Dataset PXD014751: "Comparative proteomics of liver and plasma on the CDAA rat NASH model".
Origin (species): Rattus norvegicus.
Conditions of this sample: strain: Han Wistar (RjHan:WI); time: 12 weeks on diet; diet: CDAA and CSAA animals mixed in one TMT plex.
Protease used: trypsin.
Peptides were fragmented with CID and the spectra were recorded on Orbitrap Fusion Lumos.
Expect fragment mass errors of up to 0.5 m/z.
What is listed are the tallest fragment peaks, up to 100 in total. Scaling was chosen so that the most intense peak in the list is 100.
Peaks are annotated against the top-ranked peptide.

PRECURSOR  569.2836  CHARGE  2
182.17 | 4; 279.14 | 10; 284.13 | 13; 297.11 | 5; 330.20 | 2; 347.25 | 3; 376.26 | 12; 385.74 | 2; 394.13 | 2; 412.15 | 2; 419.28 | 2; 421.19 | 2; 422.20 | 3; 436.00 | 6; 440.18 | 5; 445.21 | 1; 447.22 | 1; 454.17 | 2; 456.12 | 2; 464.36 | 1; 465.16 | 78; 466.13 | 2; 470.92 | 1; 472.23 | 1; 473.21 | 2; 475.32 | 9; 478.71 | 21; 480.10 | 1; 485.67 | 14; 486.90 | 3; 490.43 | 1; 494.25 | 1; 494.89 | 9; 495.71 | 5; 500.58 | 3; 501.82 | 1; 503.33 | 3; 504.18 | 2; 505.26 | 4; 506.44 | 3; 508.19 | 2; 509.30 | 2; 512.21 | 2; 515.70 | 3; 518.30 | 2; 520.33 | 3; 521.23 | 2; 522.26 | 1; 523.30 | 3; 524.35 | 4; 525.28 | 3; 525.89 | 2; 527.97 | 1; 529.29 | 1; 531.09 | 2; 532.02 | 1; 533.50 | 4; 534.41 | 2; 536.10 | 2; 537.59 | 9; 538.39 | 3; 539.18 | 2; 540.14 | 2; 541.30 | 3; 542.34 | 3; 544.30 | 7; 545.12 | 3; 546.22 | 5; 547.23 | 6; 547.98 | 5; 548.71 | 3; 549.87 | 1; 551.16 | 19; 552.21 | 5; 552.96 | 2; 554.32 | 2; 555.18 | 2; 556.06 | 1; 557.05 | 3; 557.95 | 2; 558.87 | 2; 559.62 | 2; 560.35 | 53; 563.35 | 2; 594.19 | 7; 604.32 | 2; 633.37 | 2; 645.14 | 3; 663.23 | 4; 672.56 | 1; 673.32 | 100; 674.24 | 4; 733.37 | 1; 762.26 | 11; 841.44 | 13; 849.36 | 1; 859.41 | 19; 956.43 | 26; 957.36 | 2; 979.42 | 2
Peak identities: 182.17: y1 +Y | 297.11: y2 +D | 465.16: y4 +PA | 594.19: y5 +E | 544.30: b3 +[TMT6plex]-SQV | 673.32: b4 +E | 841.44: b6 +PA | 956.43: b7 +D | 279.14: y2-H2O | 560.35: parent-H2O(2+) | 466.13: y4 iso1 | 545.12: b3 iso1 | 674.24: b4 iso1 | 957.36: b7 iso1
Candidate: [TMT6plex]-SQVEPADY
Confidence in the match: very likely, 95%
Other possibilities: none in contention
Precursor error: -2.3 ppm
Explained intensity: 50%
Source protein: Phosphatidylinositol transfer protein beta isoform (Pitpnb, P53812)
Protein's organism: Rattus norvegicus
Observed mass: 1136.553 Da
Cleavage: one end was not made by the enzyme
Order taken from the database: S1-V3, P5-A6